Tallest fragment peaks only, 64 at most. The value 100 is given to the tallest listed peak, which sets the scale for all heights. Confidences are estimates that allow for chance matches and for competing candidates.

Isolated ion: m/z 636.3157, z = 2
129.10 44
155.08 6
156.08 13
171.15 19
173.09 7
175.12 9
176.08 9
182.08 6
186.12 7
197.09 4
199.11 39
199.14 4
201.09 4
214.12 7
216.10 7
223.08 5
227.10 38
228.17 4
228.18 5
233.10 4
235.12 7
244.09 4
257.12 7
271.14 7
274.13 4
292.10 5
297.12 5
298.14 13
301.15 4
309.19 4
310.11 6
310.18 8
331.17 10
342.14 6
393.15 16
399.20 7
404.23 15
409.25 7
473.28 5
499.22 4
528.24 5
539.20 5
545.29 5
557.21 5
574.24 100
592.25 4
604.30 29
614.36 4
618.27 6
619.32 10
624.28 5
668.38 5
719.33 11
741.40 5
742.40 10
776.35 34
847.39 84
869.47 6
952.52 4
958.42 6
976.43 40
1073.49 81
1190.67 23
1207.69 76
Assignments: y4+ (404.23), y6+ +AE (604.30), y7+ +D (719.33), y8+ +G (776.35), y9+ +A (847.39), y10+ +E (976.43), y11+ +P (1073.49), b2+ +VV (199.14), y10-H2O+ (958.42), y11-H2O++ (528.24), a2+ (171.15), AGD internal (244.09), PEA internal (298.14)
Suggested sequence: VVPEAGDAETRGA
How sure: 99%
Formula: C52H86N16O21 | Calculated monoisotopic mass: 1270.6153 Da | Precursor mass error: +1.2 ppm | Share of listed intensity explained: 36% | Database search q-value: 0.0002 | Protein match: Acidic leucine-rich nuclear phosphoprotein 32-related protein 2 (T19H12.2, O01615) | Protein positions: 195-207 | Taxon: Caenorhabditis elegans | Precursor neutral mass: 1270.617 Da | Specificity: one end was not made by the enzyme | Stretches of unproven order: A8-E9, T10-A13

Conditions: The sample was obtained from Caenorhabditis elegans. Sample conditions: strain: syp-4::ha(ie29); gfp::cosa-1(meIs8); genotype: HA-tagged SYP-4, GFP-tagged COSA-1; material: meiotic nuclei from germline; time: young adult (48 hours after L1); medium: peptone-enriched nematode growth medium with E. coli OP50; treatment: bait: anti-HA antibody (SYP-4::HA); extract: anti-HA immunoprecipitation, in-gel digestion. The digestion used chymotrypsin.